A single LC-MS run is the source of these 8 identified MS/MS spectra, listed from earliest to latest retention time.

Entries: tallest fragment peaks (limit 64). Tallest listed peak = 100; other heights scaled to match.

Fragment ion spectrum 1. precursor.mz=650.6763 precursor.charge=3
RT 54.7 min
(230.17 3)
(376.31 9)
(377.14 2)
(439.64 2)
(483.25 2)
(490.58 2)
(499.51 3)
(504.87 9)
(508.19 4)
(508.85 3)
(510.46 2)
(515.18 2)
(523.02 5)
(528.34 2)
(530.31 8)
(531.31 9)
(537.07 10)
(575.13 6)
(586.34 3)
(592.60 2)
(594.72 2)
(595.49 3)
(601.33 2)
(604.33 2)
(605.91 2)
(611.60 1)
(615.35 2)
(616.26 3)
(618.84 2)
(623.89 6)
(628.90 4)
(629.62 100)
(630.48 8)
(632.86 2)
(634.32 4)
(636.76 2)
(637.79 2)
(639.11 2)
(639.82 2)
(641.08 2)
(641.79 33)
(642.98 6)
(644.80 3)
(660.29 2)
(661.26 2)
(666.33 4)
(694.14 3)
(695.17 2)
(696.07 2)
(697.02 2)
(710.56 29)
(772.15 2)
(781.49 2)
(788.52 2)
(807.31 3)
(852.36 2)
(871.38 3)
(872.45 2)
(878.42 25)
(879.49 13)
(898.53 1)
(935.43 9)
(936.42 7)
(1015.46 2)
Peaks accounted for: {"666.33": "y(6)", "878.42": "y(8) +PD", "439.64": "y(8)++", "1015.46": "y(9) +H", "628.90": "y(11)++ +IQ", "807.31": "b(5)", "935.43": "b(6) +Q", "537.07": "b(7)++ +H", "879.49": "y(8) M+1", "936.42": "b(6) M+1"}
Likeliest peptide: (+229.16)-M(+15.99)FLGIQHPDSAVSFR (0.99)
Mods: a TMT 6/10/11-plex tag on the N-terminus and oxidation on M1 | Bond coverage: 5 of 14 | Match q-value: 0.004

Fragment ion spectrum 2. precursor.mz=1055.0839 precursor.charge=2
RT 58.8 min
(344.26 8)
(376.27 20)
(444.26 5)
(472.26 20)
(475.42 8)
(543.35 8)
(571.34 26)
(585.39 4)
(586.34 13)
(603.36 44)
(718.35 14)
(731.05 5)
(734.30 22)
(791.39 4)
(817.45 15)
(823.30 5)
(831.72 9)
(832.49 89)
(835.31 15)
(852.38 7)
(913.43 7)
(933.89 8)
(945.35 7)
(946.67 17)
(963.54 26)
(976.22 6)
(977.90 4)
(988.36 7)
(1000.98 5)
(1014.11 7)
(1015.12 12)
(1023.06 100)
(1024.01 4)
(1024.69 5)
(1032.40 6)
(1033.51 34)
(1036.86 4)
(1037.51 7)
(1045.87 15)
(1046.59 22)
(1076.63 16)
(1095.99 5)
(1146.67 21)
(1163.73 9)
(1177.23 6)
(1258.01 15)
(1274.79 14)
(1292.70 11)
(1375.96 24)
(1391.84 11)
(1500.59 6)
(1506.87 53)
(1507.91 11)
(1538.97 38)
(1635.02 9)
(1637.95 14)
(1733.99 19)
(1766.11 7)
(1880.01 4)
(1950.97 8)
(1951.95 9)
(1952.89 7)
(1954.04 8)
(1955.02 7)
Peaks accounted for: {"376.27": "y(1) +K(+229.16)", "475.42": "y(2) +V", "603.36": "y(3) +Q", "718.35": "y(4) +D", "946.67": "y(6) +EV", "1033.51": "y(7) +S", "1146.67": "y(8) +L", "1274.79": "y(9) +Q", "1375.96": "y(10) +T", "1538.97": "y(11) +Y", "1637.95": "y(12) +V", "1766.11": "y(13) +Q", "344.26": "b(1) +(+229.16)-N", "472.26": "b(2) +Q", "571.34": "b(3) +V", "734.30": "b(4) +Y", "835.31": "b(5) +T", "963.54": "b(6) +Q", "1076.63": "b(7) +L", "1163.73": "b(8) +S", "1292.70": "b(9) +E", "1391.84": "b(10) +V", "1506.87": "b(11) +D", "1635.02": "b(12) +Q", "1733.99": "b(13) +V", "585.39": "y(3)-H2O", "586.34": "y(3)-NH3", "945.35": "b(6)-H2O", "444.26": "a(2)", "543.35": "a(3)", "817.45": "y(5) or b(5)-H2O", "1045.87": "parent-H2O++", "1507.91": "b(11) M+1"}
Likeliest peptide: (+229.16)-NQVYTQLSEVDQVK(+229.16) (0.99)
Mods: a TMT 6/10/11-plex tag on the N-terminus and a TMT 6/10/11-plex tag on K14 | Bond coverage: 13 of 13 | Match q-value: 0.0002

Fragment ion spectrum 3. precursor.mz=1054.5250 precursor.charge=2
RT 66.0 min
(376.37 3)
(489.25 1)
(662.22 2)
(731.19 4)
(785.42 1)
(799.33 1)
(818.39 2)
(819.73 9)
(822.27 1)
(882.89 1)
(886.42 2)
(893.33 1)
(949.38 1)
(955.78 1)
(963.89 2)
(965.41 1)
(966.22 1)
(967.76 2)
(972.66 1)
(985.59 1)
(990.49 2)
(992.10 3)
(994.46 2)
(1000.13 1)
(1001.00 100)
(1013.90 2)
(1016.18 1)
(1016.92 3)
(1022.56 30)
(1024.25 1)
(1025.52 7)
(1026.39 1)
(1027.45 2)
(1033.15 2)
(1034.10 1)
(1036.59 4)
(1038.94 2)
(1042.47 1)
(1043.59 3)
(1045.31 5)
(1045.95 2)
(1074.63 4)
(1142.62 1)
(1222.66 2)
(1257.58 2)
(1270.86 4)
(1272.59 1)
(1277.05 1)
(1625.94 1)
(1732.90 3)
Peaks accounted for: {"376.37": "y(1) +K(+229.16)", "886.42": "y(5)"}
Likeliest peptide: (+229.16)-QC(+57.02)SGC(+57.02)PGM(+15.99)VSFYIK(+229.16) (0.90)
Mods: a TMT 6/10/11-plex tag on the N-terminus, carbamidomethylation on C2, carbamidomethylation on C5, oxidation on M8 and a TMT 6/10/11-plex tag on K14 | Bond coverage: 2 of 13 | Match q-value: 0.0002

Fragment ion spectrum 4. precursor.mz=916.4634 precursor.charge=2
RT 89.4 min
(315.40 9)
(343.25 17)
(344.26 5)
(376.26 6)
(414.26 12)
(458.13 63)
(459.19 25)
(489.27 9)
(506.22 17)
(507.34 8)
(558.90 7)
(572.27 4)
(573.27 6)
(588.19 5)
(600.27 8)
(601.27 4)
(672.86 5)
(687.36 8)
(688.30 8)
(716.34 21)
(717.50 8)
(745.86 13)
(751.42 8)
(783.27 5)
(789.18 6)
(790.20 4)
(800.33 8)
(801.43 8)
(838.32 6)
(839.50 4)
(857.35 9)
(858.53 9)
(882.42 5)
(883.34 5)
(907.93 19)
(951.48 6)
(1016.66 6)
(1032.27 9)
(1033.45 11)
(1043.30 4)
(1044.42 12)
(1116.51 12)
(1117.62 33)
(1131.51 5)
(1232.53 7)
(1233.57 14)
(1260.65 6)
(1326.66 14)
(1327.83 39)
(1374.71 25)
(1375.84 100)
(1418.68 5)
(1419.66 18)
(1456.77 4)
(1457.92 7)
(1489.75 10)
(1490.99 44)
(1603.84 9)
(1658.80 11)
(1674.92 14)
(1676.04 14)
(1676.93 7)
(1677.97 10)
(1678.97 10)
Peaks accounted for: {"458.13": "y(4)", "573.27": "y(5) +D", "1232.53": "y(11)", "1418.68": "y(12) +W", "1489.75": "y(13) +A", "343.25": "b(1) +(+229.16)-L", "414.26": "b(2) +A", "600.27": "b(3) +W", "687.36": "b(4) +S", "1374.71": "b(10)", "315.40": "a(1)", "572.27": "a(3)", "459.19": "y(4) M+1", "601.27": "b(3) M+1"}
Likeliest peptide: (+229.16)-LAWSLGWSEDGPER (0.99)
Mods: a TMT 6/10/11-plex tag on the N-terminus | Bond coverage: 6 of 13 | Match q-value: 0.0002

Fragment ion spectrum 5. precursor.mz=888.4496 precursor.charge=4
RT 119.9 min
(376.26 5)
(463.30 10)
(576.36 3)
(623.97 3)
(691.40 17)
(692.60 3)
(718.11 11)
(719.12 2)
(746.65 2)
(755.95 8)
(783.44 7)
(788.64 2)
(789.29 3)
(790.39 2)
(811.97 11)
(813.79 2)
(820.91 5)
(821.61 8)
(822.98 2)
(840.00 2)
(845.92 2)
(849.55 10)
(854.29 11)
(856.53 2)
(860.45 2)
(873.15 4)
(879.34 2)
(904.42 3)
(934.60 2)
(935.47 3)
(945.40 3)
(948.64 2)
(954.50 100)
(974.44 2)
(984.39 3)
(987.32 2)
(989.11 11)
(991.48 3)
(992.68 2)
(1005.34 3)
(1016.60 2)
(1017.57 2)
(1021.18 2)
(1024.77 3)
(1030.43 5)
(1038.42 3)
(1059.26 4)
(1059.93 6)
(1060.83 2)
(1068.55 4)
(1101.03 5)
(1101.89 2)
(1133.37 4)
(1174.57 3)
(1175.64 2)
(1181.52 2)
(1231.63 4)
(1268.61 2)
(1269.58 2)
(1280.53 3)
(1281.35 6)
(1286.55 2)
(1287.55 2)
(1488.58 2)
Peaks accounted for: {"376.26": "y(1) +K(+229.16)", "463.30": "y(2) +S", "576.36": "y(3) +I", "691.40": "y(4) +D", "904.42": "y(6) +NV", "991.48": "y(7) +S", "954.50": "b(14)++", "1101.03": "b(17)++ +PPV", "1174.57": "b(18)++ +F", "1280.53": "b(20)++ +LV"}
Likeliest peptide: (+229.16)-DYC(+57.02)SNHLQESLDSEPPVFLVSNVDISK(+229.16) (0.99)
Mods: a TMT 6/10/11-plex tag on the N-terminus, carbamidomethylation on C3 and a TMT 6/10/11-plex tag on K27 | Bond coverage: 9 of 26 | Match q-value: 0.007

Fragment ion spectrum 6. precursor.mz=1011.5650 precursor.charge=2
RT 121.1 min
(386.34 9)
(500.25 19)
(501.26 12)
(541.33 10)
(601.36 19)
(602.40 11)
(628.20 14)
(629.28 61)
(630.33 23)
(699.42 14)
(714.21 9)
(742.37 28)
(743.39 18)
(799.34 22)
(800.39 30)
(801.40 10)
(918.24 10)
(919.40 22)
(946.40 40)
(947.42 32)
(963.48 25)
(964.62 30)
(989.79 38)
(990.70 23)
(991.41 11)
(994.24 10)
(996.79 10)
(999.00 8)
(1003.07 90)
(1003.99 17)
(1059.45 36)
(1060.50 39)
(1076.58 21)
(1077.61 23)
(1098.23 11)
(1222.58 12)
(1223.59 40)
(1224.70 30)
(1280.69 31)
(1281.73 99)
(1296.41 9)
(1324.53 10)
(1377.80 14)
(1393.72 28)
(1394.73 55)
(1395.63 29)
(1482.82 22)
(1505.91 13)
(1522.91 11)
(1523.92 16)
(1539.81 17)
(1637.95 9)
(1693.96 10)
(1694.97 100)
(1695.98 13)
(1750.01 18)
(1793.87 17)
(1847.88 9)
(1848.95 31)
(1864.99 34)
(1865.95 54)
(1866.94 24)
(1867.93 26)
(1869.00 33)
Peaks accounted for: {"541.33": "y(5)", "628.20": "y(6) +S", "699.42": "y(7) +A", "800.39": "y(8) +T", "963.48": "y(9) +Y", "1076.58": "y(10) +L", "1223.59": "y(11) +F", "1280.69": "y(12) +G", "1393.72": "y(13) +L", "1522.91": "y(14) +E", "1693.96": "y(16) +GN", "386.34": "b(2) +(+229.16)-VG", "500.25": "b(3) +N", "629.28": "b(4) +E", "742.37": "b(5) +L", "799.34": "b(6) +G", "946.40": "b(7) +F", "1059.45": "b(8) +L", "1222.58": "b(9) +Y", "1394.73": "b(11) +TA", "1847.88": "b(16)", "601.36": "a(4)", "630.33": "b(4) M+1", "801.40": "y(8) M+1", "1224.70": "y(11) M+1", "1395.63": "b(11) M+1"}
Likeliest peptide: (+229.16)-VGNELGFLYTASGPLVR (0.99)
Mods: a TMT 6/10/11-plex tag on the N-terminus | Bond coverage: 13 of 16 | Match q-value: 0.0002

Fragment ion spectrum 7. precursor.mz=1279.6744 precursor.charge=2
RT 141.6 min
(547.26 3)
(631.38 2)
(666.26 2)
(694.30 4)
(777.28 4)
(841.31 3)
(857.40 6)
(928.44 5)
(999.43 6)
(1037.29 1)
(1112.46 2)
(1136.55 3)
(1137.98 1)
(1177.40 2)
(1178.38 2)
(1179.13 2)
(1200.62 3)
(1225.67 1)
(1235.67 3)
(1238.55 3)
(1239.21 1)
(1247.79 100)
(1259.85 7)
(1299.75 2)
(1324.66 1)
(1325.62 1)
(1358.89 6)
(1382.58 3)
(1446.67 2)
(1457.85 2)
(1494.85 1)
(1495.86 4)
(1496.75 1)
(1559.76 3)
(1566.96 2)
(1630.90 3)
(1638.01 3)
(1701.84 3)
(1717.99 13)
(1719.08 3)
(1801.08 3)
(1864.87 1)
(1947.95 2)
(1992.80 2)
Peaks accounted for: {"631.38": "y(5)", "857.40": "y(7) +PE", "928.44": "y(8) +A", "999.43": "y(9) +A", "1112.46": "y(10) +I", "1259.85": "y(11) +F", "1358.89": "y(12) +V", "1717.99": "y(15) +PYV", "547.26": "b(3) +(+229.16)-TSE", "694.30": "b(4) +F", "841.31": "b(5) +M(+15.99)", "1200.62": "b(8) +PYV", "1299.75": "b(9) +V", "1446.67": "b(10) +F", "1559.76": "b(11) +I", "1630.90": "b(12) +A", "1701.84": "b(13) +A", "1719.08": "y(15) M+1"}
Likeliest peptide: (+229.16)-TSEFM(+15.99)PYVVFIAAPELETLR (0.99)
Mods: a TMT 6/10/11-plex tag on the N-terminus and oxidation on M5 | Bond coverage: 10 of 19 | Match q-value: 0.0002

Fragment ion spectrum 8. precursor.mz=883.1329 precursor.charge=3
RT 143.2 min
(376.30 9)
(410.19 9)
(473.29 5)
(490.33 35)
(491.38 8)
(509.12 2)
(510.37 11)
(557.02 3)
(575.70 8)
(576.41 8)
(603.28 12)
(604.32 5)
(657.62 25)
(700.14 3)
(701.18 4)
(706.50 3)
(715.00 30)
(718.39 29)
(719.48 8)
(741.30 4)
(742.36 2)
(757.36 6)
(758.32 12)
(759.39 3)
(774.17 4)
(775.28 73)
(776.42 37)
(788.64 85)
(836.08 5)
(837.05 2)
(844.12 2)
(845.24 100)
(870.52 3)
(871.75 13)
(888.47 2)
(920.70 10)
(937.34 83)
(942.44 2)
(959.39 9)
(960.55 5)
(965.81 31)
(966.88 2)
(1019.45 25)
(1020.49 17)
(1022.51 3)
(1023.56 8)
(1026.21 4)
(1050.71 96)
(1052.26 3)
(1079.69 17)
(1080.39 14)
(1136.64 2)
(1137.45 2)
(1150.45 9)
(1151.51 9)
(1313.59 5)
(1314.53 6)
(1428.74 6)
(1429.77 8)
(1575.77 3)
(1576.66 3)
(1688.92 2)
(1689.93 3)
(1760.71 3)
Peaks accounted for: {"376.30": "y(1) +K(+229.16)", "490.33": "y(2) +N", "603.28": "y(3) +I", "718.39": "y(4) +D", "775.28": "y(5) +G", "888.47": "y(6) +L", "959.39": "y(7) +A", "1019.45": "b(7)", "510.37": "b(7)++", "1150.45": "b(8) +M", "1313.59": "b(9) +Y", "657.62": "b(9)++", "1428.74": "b(10) +D", "715.00": "b(10)++", "1575.77": "b(11) +F", "788.64": "b(11)++", "1688.92": "b(12) +L", "845.24": "b(12)++", "937.34": "b(14)++ +AL", "965.81": "b(15)++ +G", "1079.69": "b(17)++ +DI", "473.29": "y(2)-NH3", "757.36": "y(5)-H2O", "758.32": "y(5)-NH3", "870.52": "y(6)-H2O", "942.44": "y(7)-NH3", "871.75": "b(13)-H2O++ or b(13)-NH3++", "491.38": "y(2) M+1", "604.32": "y(3) M+1", "719.48": "y(4) M+1", "759.39": "y(5)-NH3 M+1", "776.42": "y(5) M+1", "960.55": "y(7) M+1", "1020.49": "b(7) M+1", "1576.66": "b(11) M+1"}
Likeliest peptide: (+229.16)-LDYNNAVMYDFLALGDINK(+229.16) (0.99)
Mods: a TMT 6/10/11-plex tag on the N-terminus and a TMT 6/10/11-plex tag on K19 | Bond coverage: 12 of 18 | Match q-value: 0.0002

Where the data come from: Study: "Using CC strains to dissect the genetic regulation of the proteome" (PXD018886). Species: Mus musculus. Liver proteomes from male and female mice of 58 Collaborative Cross inbred strains were profiled to study genetic and sex regulation of protein abundance and map protein QTLs. Samples were multiplexed in twelve TMT11plex sets with a pooled reference channel, each fractionated before LC-MS/MS. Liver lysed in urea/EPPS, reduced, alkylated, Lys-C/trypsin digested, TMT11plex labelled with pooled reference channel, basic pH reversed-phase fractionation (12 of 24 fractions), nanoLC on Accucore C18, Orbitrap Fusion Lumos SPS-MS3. Experimental condition: material: liver; strain: Collaborative Cross inbred strains (mixed); mixed: 10 Collaborative Cross mice of both sexes plus pooled reference channel. Peptides were generated by digestion with trypsin. Fragmentation: CID; instrument: Orbitrap Fusion Lumos. MS2 resolution: low (0.5 m/z tolerance).